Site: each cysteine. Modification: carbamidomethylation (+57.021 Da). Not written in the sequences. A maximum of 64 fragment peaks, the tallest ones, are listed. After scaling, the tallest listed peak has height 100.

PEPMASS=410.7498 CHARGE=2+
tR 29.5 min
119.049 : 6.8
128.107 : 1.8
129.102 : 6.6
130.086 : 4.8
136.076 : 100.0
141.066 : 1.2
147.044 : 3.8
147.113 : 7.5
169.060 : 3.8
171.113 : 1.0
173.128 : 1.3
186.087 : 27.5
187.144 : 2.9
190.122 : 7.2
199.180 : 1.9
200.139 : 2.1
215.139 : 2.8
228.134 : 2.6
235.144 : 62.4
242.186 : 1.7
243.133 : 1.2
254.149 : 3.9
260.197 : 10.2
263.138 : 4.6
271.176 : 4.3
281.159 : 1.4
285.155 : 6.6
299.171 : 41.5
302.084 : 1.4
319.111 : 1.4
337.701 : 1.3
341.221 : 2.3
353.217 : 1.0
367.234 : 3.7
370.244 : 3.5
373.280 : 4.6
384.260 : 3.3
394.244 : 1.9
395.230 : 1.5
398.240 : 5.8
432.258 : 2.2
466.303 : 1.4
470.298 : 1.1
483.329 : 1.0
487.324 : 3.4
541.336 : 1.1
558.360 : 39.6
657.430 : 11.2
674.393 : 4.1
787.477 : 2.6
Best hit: YVANLIK
ID confidence: 0.50
Other candidates: YVANLLK (confidence 0.50)
Leucine and isoleucine cannot be told apart here.
Identified fragments (first sequence):
119.049 : 6.8 [?]
128.107 : 1.8 [?]
129.102 : 6.6 [y1-H2O]
130.086 : 4.8 [y1-NH3]
136.076 : 100.0 [imm. Y]
141.066 : 1.2 [?]
147.044 : 3.8 [?]
147.113 : 7.5 [y1]
169.060 : 3.8 [?]
171.113 : 1.0 [int. VA]
173.128 : 1.3 [?]
186.087 : 27.5 [int. AN]
187.144 : 2.9 [?]
190.122 : 7.2 [?]
199.180 : 1.9 [?]
200.139 : 2.1 [int. NL-CO]
215.139 : 2.8 [?]
228.134 : 2.6 [int. NL]
235.144 : 62.4 [a2]
242.186 : 1.7 [y2-H2O]
243.133 : 1.2 [?]
254.149 : 3.9 [?]
260.197 : 10.2 [y2]
263.138 : 4.6 [b2]
271.176 : 4.3 [?]
281.159 : 1.4 [?]
285.155 : 6.6 [int. VAN]
299.171 : 41.5 [int. ANL]
302.084 : 1.4 [?]
319.111 : 1.4 [?]
337.701 : 1.3 [?]
341.221 : 2.3 [int. NLI]
353.217 : 1.0 [?]
367.234 : 3.7 [?]
370.244 : 3.5 [?]
373.280 : 4.6 [y3]
384.260 : 3.3 [?]
394.244 : 1.9 [?]
395.230 : 1.5 [?]
398.240 : 5.8 [int. VANL]
432.258 : 2.2 [?]
466.303 : 1.4 [?]
470.298 : 1.1 [y4-NH3]
483.329 : 1.0 [?]
487.324 : 3.4 [y4]
541.336 : 1.1 [y5-NH3]
558.360 : 39.6 [y5]
657.430 : 11.2 [y6]
674.393 : 4.1 [b6]
787.477 : 2.6 [?]

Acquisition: In terms of species, the sample is from Homo sapiens. Fragmented using HCD.